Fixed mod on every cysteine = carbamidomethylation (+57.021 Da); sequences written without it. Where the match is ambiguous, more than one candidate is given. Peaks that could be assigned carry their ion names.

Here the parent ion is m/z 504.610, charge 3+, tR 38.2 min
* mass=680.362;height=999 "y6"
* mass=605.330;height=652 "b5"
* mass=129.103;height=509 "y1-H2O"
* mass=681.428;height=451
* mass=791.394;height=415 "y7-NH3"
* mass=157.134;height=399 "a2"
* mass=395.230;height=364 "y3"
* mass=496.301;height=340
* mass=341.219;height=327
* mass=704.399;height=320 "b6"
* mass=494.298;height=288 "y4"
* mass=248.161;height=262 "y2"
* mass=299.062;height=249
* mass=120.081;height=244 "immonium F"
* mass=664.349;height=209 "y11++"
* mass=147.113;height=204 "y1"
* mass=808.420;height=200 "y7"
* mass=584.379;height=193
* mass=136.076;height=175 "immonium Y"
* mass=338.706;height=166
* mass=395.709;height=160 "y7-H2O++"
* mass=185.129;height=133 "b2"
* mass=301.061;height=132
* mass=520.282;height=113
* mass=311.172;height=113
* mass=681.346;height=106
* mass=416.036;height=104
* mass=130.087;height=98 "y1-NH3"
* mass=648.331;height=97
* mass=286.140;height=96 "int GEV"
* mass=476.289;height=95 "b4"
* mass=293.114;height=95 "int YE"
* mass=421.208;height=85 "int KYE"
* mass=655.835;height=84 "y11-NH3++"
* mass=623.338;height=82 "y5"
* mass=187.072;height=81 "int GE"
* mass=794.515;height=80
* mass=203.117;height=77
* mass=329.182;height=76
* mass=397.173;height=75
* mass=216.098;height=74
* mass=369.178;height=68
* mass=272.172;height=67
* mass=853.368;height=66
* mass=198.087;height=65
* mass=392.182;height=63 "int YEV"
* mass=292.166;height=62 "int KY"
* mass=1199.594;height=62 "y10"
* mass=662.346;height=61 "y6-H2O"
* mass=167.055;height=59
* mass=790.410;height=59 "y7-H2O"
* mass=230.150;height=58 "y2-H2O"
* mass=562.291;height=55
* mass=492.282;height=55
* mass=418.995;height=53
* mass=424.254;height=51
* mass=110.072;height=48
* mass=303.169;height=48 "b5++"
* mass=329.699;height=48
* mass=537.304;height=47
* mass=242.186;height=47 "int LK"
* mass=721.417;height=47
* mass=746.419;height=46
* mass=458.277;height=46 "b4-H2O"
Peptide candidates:
1. ALKYEVQGEVFTK, probability 0.99
Monoisotopic mass: 1510.8031 Da
Protein: C-reactive protein (CRP, P02741)
Order taken from the database: A1-L2

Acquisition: The sample originates from Homo sapiens. Proteolytic enzyme: trypsin. Dissociation method: HCD.